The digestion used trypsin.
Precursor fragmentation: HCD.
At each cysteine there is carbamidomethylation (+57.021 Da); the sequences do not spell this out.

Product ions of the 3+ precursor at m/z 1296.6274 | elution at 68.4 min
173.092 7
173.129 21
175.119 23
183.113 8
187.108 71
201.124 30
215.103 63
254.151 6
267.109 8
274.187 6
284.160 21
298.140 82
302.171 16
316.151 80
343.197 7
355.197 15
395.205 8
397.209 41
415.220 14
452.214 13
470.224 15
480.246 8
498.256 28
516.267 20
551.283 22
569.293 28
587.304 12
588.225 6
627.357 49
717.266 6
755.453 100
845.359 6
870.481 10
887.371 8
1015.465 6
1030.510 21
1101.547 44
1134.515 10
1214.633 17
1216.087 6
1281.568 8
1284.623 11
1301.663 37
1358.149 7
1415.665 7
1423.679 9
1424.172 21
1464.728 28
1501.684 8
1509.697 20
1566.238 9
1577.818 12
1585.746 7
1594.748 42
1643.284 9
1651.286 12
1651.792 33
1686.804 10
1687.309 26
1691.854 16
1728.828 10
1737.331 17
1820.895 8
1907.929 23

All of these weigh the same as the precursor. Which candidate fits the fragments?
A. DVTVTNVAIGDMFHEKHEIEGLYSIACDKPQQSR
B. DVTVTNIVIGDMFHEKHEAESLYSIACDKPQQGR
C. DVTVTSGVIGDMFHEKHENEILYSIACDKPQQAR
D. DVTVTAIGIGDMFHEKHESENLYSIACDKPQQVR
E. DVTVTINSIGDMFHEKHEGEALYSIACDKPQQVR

DVTVTAIGIGDMFHEKHESENLYSIACDKPQQVR, labeled D.

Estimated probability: 99%
Ions assigned: 175.12 y1+ | 274.19 y2+ | 627.36 y5+ | 755.45 y6+ | 1030.51 y8+ | 1101.55 y9+ | 551.28 y9++ | 1214.63 y10+ | 1301.66 y11+ | 1464.73 y12+ | 1577.82 y13+ | 1691.85 y14+ | 1820.90 y15+ | 1907.93 y16+ | 1216.09 y20++ | 1284.62 y21++ | 1358.15 y22++ | 1423.68 y23++ | 1566.24 y26++ | 1594.75 y27++ | 1651.29 y28++ | 1686.80 y29++ | 1737.33 y30++ | 215.10 b2+ | 316.15 b3+ | 415.22 b4+ | 516.27 b5+ | 587.30 b6+ | 1509.70 b27++ | 1585.75 y27-H2O++ | 1728.83 y30-NH3++ | 298.14 b3-H2O+ | 397.21 b4-H2O+ | 498.26 b5-H2O+ | 569.29 b6-H2O+ | 187.11 a2+ | 173.09 internal-TA | 173.13 internal-VT-CO | 183.11 internal-VT-H2O | 201.12 internal-VT | 267.11 internal-HE | 284.16 internal-TVT-H2O | 302.17 internal-TVT | 343.20 internal-TAIG | 395.21 internal-HEK | 1424.17 y23++ M+1 | 1651.79 y28++ M+1 | 1687.31 y29++ M+1